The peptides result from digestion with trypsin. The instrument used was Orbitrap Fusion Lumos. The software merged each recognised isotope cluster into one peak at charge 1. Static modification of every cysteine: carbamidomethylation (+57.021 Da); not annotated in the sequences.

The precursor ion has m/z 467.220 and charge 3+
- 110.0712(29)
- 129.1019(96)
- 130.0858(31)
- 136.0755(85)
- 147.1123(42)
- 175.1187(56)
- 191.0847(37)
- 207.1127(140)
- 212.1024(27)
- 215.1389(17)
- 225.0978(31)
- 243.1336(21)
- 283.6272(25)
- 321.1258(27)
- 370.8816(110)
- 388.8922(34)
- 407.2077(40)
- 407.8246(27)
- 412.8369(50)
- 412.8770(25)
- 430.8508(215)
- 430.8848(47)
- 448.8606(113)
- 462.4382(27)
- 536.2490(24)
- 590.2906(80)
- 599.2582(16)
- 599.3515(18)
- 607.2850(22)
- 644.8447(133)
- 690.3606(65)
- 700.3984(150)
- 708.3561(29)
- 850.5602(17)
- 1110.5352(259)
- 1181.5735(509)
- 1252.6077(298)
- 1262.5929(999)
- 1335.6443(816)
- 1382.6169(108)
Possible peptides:
* M(+15.99)AASRPYAETMR | 0.99
Modified residues: oxidation on M1 | Theoretical neutral mass: 1398.6384 Da | Bonds covered: 7 of 11 | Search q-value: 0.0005 | Neutral mass: 1398.638 Da | Order taken from the database: S4-Y7, T10-M11
Peak assignments: 136.0755 [Y immonium], 175.1187 [y1], 191.0847 [a2], 407.2077 [y3], 536.2490 [y4], 607.2850 [y5], 1110.5352 [y9], 1181.5735 [y10], 1252.6077 [y11]